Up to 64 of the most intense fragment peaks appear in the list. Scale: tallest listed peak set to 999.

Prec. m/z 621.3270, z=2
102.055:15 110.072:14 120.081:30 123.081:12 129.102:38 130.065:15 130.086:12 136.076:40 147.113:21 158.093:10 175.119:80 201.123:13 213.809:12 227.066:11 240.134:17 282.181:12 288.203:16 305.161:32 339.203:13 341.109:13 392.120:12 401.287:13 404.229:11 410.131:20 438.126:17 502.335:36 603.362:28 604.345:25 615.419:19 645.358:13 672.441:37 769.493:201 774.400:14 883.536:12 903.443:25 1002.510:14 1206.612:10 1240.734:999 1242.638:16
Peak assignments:
ion	m/z
y7	769.493
y1	175.119
y6	672.441
y4	502.335
y5	615.419
y2	288.203
a1	102.055
b3-H2O	341.109
y3	401.287
y8	883.536
b2-H2O	227.066
y1-NH3	158.093
Best hit: EDNNPGLTILR
Confidence: secure
Error: -1.4 ppm; Cleavages seen: 8 of 10; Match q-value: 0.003; Measured neutral mass: 1240.639 Da

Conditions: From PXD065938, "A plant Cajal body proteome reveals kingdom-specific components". Organism(s): Nicotiana benthamiana. Recorded for this sample: material: leaf; extract: streptavidin-enriched biotinylated proteins; treatment: biotin labelling; method: Q Exactive HF, top7; pooled peak list. The sample was digested using trypsin. Fragment m/z values are singly charged equivalents where a charge could be assigned, and as recorded otherwise.